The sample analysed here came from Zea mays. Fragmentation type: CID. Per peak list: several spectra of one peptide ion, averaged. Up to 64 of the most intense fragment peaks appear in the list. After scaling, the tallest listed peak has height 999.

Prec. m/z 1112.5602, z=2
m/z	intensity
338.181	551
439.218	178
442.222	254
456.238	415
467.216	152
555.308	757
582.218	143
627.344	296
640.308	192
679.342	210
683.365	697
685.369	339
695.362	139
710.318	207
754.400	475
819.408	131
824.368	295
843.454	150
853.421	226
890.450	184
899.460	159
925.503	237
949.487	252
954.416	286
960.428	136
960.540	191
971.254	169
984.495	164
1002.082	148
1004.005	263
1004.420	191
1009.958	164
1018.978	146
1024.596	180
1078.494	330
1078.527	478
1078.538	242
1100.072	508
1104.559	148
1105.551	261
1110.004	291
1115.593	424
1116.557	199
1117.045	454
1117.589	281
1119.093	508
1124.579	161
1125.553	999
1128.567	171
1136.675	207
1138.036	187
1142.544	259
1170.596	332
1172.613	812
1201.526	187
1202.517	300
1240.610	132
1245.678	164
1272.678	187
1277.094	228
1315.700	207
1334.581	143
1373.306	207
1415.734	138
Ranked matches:
* LVNEVQAGLVFTEEEVEYR | secure, 99%
Modifications: none | Formula: C99H154N24O34 | Calculated monoisotopic mass: 2223.1059 Da | Matched intensity: 22% | Bonds covered: 8 of 18
Fragment assignments: 555.31 b5 | 683.37 b6 | 338.18 y2 | 754.40 b7 | 456.24 b4 | 824.37 y6 | 442.22 internal VNEV | 1201.53 y9 | 439.22 b4-NH3 | 467.22 y3